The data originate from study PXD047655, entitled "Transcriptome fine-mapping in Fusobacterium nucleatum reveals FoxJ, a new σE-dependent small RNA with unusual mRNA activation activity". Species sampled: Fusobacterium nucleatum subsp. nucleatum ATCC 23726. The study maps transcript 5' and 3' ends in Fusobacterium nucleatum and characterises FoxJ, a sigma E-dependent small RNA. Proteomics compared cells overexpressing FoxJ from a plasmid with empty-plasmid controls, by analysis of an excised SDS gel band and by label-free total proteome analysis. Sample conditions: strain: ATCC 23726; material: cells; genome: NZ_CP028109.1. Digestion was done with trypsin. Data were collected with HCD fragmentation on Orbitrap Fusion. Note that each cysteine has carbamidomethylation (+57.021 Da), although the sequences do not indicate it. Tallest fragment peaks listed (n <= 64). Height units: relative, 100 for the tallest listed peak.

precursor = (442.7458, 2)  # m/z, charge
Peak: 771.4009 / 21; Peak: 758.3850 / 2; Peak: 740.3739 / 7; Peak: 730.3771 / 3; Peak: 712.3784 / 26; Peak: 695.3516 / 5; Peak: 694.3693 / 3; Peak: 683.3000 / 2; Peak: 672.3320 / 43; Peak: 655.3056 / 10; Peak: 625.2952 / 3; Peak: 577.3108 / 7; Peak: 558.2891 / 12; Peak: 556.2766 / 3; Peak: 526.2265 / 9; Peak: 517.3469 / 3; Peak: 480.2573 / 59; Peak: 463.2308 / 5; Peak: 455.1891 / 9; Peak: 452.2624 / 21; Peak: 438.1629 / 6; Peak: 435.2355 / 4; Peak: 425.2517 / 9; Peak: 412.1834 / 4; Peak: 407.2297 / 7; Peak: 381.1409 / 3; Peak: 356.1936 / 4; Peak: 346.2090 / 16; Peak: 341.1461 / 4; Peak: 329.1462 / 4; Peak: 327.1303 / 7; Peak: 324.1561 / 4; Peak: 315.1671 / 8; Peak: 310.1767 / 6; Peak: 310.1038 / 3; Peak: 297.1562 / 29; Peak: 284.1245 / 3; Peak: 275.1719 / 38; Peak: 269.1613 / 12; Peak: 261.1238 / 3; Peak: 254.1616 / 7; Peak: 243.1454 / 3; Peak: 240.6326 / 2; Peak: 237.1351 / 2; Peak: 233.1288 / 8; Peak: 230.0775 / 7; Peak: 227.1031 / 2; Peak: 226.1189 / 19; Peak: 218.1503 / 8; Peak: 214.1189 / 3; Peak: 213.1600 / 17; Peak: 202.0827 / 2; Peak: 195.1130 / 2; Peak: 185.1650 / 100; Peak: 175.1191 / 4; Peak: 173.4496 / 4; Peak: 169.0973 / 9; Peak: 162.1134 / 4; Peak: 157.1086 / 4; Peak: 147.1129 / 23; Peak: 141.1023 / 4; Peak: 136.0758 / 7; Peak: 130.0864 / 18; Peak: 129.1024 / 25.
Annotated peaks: y1-H2O (129.1024); y1-NH3 (130.0864); internal-PA-CO (141.1023); y1 (147.1129); internal-PA (169.0973); a2 (185.1650); internal-ND-CO (202.0827); b2 (213.1600); internal-VN (214.1189); y2 (218.1503); internal-PAG (226.1189); internal-ND (230.0775); y3 (275.1719); internal-DPA (284.1245); internal-PAGA (297.1562); b3-NH3 (310.1767); internal-NDP (327.1303); internal-VND (329.1462); internal-DPAG (341.1461); y4 (346.2090); y6 (558.2891); y7-NH3 (655.3056); y7 (672.3320); y8 (771.4009)
Candidate sequences:
1. IVNDPAGAK [high]
Mods: none | Molecular formula: C38H65N11O13 | Calculated monoisotopic mass: 883.4763 Da | Precursor mass error: +0.8 ppm | Matched intensity: 60% | Bond coverage: 7 of 8 | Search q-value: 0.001 | Protein's organism: Fusobacterium nucleatum | Stretches of unproven order: D4-P5